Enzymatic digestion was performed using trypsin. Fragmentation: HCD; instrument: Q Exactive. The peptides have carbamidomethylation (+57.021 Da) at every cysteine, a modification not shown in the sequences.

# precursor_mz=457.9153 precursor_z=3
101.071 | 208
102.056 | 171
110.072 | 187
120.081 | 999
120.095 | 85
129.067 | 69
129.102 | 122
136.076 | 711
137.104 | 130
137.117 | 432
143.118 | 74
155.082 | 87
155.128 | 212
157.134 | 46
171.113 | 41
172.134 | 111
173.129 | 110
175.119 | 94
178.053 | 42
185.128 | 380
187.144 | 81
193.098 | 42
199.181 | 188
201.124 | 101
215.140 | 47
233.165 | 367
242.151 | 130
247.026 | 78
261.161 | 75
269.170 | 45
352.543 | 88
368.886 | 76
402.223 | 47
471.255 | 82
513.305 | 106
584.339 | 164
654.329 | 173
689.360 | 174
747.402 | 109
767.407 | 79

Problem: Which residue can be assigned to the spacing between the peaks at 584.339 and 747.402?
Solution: A difference of 163.063 is observed; it matches tyrosine (Y), residue mass 163.063.

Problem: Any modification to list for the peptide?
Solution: Yes, namely a heavy SILAC label on R12.

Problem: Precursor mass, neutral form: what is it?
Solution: M = (m/z − 1.00728) × 3 = 1370.724 Da.

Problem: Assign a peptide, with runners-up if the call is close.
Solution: IQTQPGYANTLR[Label:13C(6)15N(4)]
ID confidence: near certain, 99%

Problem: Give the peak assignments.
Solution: immonium Q (101.07) | immonium Y (136.08) | y1 (185.13) | b2 (242.15) | b4 (471.26) | y4 (513.31) | y5 (584.34) | y6 (747.40)